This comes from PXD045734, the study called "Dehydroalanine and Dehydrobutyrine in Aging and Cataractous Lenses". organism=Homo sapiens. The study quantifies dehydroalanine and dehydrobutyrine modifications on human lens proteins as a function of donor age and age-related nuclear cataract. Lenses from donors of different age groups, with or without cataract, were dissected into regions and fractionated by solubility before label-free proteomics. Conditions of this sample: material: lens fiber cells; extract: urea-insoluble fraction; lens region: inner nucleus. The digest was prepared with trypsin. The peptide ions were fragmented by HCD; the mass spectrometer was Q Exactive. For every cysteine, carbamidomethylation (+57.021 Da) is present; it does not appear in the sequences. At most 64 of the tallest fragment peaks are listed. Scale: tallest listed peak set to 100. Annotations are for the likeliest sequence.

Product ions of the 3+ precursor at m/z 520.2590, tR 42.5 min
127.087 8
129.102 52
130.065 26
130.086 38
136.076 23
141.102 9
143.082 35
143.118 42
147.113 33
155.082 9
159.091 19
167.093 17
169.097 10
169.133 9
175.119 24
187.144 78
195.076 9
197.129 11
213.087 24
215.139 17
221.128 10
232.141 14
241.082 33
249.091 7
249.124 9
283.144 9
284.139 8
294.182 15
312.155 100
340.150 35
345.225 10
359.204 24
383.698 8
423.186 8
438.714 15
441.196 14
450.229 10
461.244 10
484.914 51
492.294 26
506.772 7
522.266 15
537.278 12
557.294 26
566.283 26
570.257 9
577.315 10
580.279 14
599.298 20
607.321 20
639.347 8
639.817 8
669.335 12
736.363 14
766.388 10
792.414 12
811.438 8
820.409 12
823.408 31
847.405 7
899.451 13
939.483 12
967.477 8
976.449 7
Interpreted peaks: -
Hits: no peptide assigned
Neutral mass: 1557.755 Da